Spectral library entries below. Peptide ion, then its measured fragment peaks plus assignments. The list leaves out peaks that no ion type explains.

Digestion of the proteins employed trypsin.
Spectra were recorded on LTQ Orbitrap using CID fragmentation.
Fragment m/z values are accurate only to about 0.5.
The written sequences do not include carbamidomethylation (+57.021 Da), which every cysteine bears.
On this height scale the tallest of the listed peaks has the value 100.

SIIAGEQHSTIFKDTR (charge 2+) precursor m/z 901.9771
276.17(98) "y2"
391.28(12) "y3"
519.39(11) "y4"
666.46(69) "y5"
667.59(15) "y5 iso1"
710.31(33) "y12 2+"
745.77(57) "y13 2+"
779.56(20) "y6"
802.36(56) "y14 2+"
818.47(9) "b8-H2O"
836.47(28) "b8"
837.55(11) "b8 iso1"
863.57(8) "y7-NH3"
880.50(39) "y7"
881.66(15) "y7 iso1"
923.52(15) "b9"
967.57(56) "y8"
968.56(42) "y8 iso1"
1006.61(9) "b10-H2O"
1024.55(11) "b10"
1025.62(7) "b10 iso1"
1104.63(70) "y9"
1105.60(42) "y9 iso1"
1119.63(24) "b11-H2O"
1137.65(34) "b11"
1138.57(17) "b11 iso1"
1214.61(11) "y10-H2O"
1215.60(27) "y10-NH3"
1216.64(10) "y10-NH3 iso1"
1232.67(32) "y10"
1233.73(24) "y10 iso1"
1284.66(25) "b12"
1285.79(19) "b12 iso1"
1412.75(18) "b13"
1413.73(14) "b13 iso1"
1418.73(22) "y12"
1489.71(15) "y13"
1490.81(17) "y13 iso1"
1509.72(56) "b14-H2O"
1510.78(84) "b14-NH3"
1527.77(95) "b14"
1528.83(100) "b14 iso1"
Reliability: secure

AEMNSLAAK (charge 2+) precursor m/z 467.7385
173.02(10) "a2"
201.01(25) "b2"
218.26(3) "y2"
289.39(4) "y3"
332.18(2) "b3"
367.86(8) "y7 2+"
402.36(3) "y4"
432.36(3) "y8 2+"
446.26(3) "b4"
458.91(17) "precursor-H2O 2+"
489.38(7) "y5"
603.54(21) "y6"
646.41(2) "b6"
700.38(4) "b7-NH3"
734.39(100) "y7"
735.46(2) "y7 iso1"
771.41(2) "b8-NH3"
Reliability: secure